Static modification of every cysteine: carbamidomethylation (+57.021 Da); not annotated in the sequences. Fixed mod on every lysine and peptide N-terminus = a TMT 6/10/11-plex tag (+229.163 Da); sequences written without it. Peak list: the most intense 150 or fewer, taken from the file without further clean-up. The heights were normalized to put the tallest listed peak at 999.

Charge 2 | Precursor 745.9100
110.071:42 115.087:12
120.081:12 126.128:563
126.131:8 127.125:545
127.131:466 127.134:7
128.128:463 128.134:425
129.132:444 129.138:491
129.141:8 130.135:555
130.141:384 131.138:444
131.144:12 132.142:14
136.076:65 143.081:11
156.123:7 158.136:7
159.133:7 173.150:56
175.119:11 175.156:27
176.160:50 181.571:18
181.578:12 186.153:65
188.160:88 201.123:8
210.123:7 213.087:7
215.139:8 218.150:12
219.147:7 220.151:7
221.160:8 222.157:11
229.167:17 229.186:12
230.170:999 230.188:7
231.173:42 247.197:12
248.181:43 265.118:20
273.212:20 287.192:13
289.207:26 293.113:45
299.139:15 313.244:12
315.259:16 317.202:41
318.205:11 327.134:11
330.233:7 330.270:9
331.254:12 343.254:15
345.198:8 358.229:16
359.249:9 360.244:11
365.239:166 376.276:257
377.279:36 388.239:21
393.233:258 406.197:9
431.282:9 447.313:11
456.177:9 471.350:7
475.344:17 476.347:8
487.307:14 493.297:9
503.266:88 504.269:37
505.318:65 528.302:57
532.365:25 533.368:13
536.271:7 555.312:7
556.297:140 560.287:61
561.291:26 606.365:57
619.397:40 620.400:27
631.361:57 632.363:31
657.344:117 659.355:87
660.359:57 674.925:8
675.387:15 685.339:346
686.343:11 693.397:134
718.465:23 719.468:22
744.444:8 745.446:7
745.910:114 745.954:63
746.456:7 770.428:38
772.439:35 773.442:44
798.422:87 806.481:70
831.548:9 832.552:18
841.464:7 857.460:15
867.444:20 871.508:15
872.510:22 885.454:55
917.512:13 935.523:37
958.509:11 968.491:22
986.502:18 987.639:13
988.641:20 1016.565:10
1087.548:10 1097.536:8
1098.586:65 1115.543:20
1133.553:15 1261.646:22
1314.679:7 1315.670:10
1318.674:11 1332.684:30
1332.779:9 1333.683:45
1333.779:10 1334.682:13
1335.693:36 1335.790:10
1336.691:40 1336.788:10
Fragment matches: 126.128 [tag reporter]; 126.131 [tag reporter]; 127.125 [tag reporter]; 127.131 [tag reporter]; 127.134 [tag reporter]; 128.128 [tag reporter]; 128.134 [tag reporter]; 129.132 [tag reporter]; 129.138 [tag reporter]; 129.141 [tag reporter]; 130.135 [tag reporter]; 130.141 [tag reporter]; 131.138 [tag reporter]; 131.144 [tag reporter]; 132.142 [tag reporter iso1]; 136.076 [Imm-Y]; 201.123 [IS internal]; 230.170 [tag ion]; 231.173 [tag ion iso1]; 265.118 [YE-CO internal]; 293.113 [YE internal]; 359.249 [y1-NH3]; 365.239 [a1]; 376.276 [y1]; 377.279 [y1 iso1]; 393.233 [b1]; 406.197 [YEI internal]; 487.307 [y2-H2O]; 505.318 [y2]; 528.302 [a2]; 556.297 [b2]; 606.365 [y3]; 657.344 [a3]; 675.387 [y4-H2O]; 685.339 [b3]; 686.343 [b3 iso1]; 693.397 [y4]; 745.910 [precursor++]; 770.428 [a4]; 798.422 [b4]; 806.481 [y5]; 857.460 [a5]; 867.444 [b5-H2O]; 885.454 [b5]; 917.512 [y6-H2O]; 935.523 [y6]; 958.509 [a6]; 968.491 [b6-H2O]; 986.502 [b6]; 1087.548 [a7]; 1097.536 [b7-H2O]; 1098.586 [y7]; 1115.543 [b7]
Leading candidate: YYEISTEK, 99%
PTMs: only the fixed ones
Chemical formula: C63[13C]8H109N11[15N]2O21
Calculated mass: 1489.8070 Da
Error: -1.0 ppm
Intensity explained: 80%
Cleavages seen: 7 of 7
Source protein: Coronin-2B (Coro2b, Q8BH44)
Location: 297-304
Taxon: Mus musculus
Precursor neutral mass: 1489.805 Da
Order not shown by the fragments: none

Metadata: Material from Mus musculus was analysed. Experimental condition: strain: C57BL/6J background; material: hippocampus; time: postnatal day 20; extract: total proteome (phospho-enrichment flow-through), high-pH reversed-phase fraction; tmt mix: 5 control and 5 Ndr1/2 double knockout hippocampi; fraction: high-pH fraction 4. Proteolysis was carried out with trypsin. Precursors were fragmented using HCD; instrument: Orbitrap Eclipse.